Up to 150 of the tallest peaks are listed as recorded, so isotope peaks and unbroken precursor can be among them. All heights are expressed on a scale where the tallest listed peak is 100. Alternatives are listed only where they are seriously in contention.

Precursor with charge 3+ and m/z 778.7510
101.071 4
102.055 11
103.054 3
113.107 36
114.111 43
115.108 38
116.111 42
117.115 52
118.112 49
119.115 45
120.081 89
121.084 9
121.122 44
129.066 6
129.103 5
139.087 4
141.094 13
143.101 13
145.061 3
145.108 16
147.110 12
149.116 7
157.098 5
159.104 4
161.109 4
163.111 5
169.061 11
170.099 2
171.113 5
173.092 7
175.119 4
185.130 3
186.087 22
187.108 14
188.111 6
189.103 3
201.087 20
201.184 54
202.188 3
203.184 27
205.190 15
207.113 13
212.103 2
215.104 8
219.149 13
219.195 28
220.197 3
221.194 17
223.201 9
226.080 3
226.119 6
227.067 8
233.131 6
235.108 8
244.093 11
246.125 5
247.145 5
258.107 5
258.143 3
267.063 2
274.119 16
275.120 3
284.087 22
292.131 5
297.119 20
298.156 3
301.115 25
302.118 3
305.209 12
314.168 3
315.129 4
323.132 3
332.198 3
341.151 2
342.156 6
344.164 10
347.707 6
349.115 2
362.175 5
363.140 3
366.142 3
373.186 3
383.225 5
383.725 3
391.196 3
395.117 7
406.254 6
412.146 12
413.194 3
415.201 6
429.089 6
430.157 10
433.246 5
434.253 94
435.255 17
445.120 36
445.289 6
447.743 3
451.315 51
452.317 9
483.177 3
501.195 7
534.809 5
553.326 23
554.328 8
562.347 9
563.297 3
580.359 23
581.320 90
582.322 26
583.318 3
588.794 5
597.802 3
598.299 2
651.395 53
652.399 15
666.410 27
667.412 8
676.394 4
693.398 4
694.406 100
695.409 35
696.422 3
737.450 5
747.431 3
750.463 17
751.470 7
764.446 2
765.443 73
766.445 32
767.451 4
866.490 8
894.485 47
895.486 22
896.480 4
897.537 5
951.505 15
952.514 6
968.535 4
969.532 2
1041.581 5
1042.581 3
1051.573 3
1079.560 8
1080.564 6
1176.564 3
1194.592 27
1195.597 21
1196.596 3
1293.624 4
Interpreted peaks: y1 at 451.315, y2 at 580.359, y3 at 651.395, y4 at 750.463, y5 at 897.537, y7 at 1041.581, b1 at 434.253, b2 at 581.320, b3 at 694.406, b4 at 765.443, b5 at 894.485, b6 at 951.505, b7 at 1079.560, b8 at 1194.592, y2-H2O at 562.347, b3-H2O at 676.394, b4-H2O at 747.431, b8-H2O at 1176.564, a1 at 406.254, a2 at 553.326, a3 at 666.410, a4 at 737.450, a5 at 866.490, a7 at 1051.573, VG-CO internal at 129.103, GS internal at 145.061, VG internal at 157.098, VA internal at 171.113, AE-CO internal at 173.092, LA internal at 185.130, GQ internal at 186.087, DV-CO internal at 187.108, AE internal at 201.087, SF-CO internal at 207.113, DV internal at 215.104, FV-CO internal at 219.149, SF internal at 235.108, QD internal at 244.093, FV internal at 247.145, AEG internal at 258.107, GSF-H2O internal at 274.119, GSF internal at 292.131, EGQ-H2O internal at 297.119, GQD internal at 301.115, LAE internal at 314.168, EGQ internal at 315.129, FLA internal at 332.198, VGSF internal at 391.196, EGQD internal at 430.157, immonium Q at 101.071, immonium E at 102.055, tag ion at 305.209, reporter at 113.107, reporter at 114.111, reporter at 115.108, reporter at 116.111, reporter at 117.115, reporter at 118.112, reporter at 119.115, reporter at 121.122, GSF-H2O internal isotope at 275.120, GQD internal isotope at 302.118, b1 isotope at 435.255, y1 isotope at 452.317, a2 isotope at 554.328, b2 isotope at 582.322, b2 2nd isotope at 583.318, y3 isotope at 652.399, a3 isotope at 667.412, b3 isotope at 695.409, b3 2nd isotope at 696.422, y4 isotope at 751.470, b4 isotope at 766.445, b4 2nd isotope at 767.451, b5 isotope at 895.486, b5 2nd isotope at 896.480, b6 isotope at 952.514, y7 isotope at 1042.581, b7 isotope at 1080.564, b8 isotope at 1195.597, b8 2nd isotope at 1196.596
Candidates, best first:
#1 (itraq8)-EFLAEGQDVGSFVAEK(itraq8) - 0.99
Elemental formula: C91[13C]14H164N24[15N]2O33
Precursor error: -2.3 ppm
Bond coverage: 14 of 15
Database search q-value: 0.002

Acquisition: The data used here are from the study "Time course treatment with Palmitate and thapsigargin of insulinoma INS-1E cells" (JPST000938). organism=Rattus rattus. The sample: material: INS-1E insulinoma cells; strain: INS-1E. The proteins underwent trypsin digestion. Spectra were acquired by HCD fragmentation; the instrument was LTQ Orbitrap Velos.